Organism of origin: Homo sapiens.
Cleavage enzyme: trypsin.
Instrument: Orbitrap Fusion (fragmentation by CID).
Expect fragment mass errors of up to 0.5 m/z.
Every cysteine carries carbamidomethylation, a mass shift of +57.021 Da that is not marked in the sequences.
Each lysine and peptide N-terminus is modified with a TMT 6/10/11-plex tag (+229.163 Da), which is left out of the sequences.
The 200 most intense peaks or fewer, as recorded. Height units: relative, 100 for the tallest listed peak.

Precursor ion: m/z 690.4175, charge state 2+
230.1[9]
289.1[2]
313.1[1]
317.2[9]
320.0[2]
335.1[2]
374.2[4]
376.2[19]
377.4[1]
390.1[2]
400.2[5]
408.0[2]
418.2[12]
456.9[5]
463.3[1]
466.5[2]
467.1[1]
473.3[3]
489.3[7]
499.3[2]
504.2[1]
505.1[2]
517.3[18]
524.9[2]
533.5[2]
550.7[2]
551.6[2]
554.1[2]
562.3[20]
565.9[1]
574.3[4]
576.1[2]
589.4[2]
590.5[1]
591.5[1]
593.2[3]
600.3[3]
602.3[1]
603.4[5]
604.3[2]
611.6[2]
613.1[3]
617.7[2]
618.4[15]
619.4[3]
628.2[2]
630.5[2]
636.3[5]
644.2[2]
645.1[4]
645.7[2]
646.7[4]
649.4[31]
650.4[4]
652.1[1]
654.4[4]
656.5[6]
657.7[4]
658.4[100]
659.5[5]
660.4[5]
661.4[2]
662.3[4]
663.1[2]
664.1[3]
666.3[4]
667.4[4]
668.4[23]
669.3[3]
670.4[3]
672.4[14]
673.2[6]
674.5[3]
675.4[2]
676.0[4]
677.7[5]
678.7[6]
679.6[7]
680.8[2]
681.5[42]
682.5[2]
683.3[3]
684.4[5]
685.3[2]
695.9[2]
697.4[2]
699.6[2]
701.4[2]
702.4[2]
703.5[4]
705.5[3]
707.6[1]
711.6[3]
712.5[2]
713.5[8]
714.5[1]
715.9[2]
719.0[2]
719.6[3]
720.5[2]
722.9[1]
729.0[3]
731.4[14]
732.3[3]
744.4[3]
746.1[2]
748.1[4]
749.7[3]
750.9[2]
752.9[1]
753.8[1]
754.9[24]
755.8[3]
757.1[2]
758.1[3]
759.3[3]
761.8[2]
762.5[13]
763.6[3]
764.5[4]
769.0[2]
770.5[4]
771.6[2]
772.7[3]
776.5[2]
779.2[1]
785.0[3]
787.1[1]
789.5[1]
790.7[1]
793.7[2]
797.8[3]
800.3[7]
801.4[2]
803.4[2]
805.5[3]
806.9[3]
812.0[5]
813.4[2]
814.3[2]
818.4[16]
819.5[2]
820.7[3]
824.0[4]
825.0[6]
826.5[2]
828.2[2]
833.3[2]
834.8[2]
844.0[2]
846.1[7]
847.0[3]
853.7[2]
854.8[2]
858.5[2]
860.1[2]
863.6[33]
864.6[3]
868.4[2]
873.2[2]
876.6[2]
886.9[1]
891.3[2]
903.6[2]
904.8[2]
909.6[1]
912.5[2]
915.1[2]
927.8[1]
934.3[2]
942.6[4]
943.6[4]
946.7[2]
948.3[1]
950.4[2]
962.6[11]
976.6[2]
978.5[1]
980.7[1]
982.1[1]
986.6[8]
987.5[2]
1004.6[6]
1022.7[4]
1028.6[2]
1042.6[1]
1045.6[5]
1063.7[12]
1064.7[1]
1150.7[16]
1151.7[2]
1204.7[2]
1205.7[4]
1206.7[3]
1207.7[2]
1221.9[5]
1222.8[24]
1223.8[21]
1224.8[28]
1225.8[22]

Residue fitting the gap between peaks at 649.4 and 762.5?
The gap amounts to 113.1; the matching residue is leucine or isoleucine (L/I) at residue mass 113.1.

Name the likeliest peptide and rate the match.
#1 STVTLSWK	99%

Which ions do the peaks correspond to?
317.2: b1
376.2: y1
377.4: y1 isotope
400.2: b2-H2O
418.2: b2
489.3: a3
499.3: b3-H2O
517.3: b3
562.3: y2
618.4: b4
619.4: b4 isotope
649.4: y3
650.4: y3 isotope
681.5: prec-H2O++
713.5: b5-H2O
714.5: b5-H2O isotope
731.4: b5
732.3: b5 isotope
762.5: y4
763.6: y4 isotope
818.4: b6
819.5: b6 isotope
863.6: y5
864.6: y5 isotope
962.6: y6
986.6: b7-H2O
987.5: b7-H2O isotope
1004.6: b7
1045.6: y7-H2O
1063.7: y7
1064.7: y7 isotope

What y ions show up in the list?
y1, y2, y3, y4, y5, y6 and y7.